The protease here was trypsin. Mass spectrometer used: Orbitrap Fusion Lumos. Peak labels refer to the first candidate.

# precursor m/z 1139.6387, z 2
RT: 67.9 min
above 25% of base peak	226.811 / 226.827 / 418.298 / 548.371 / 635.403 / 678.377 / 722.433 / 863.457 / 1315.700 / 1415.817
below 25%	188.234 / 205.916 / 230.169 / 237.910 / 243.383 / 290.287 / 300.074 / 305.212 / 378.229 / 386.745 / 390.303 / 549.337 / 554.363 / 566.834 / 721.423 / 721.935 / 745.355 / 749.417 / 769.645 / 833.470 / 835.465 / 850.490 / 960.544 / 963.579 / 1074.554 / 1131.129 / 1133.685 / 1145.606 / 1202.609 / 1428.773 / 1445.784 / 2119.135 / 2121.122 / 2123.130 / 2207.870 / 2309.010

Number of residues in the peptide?
Peptide length = 16 residues.

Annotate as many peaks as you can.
{"548.37": "y2", "635.40": "y3", "722.43": "y4", "850.49": "y5", "963.58": "y6", "1133.69": "y8", "1415.82": "y11", "418.30": "b1", "549.34": "b2", "678.38": "b3", "749.42": "b4", "863.46": "b5", "1074.55": "b7", "1145.61": "b8", "1202.61": "b9", "1315.70": "b10", "1428.77": "b11", "833.47": "y5-NH3", "390.30": "a1", "721.42": "a4", "835.47": "a5", "1131.13": "precursor-NH3++", "305.21": "cleaved tag"}

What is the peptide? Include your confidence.
[TMTpro]-LMEANPNAGIIQSSPK[TMTpro]
Estimated confidence: 99%

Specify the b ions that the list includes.
b1, b2, b3, b4, b5, b7, b8, b9, b10 and b11.

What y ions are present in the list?
y2, y3, y4, y5, y6, y8 and y11.

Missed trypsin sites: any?
Missed cleavages: none.

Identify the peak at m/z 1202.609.
The peak at m/z 1202.609 comes from b9, that is, the first 9 residues (LMEANPNAG), charge 1+.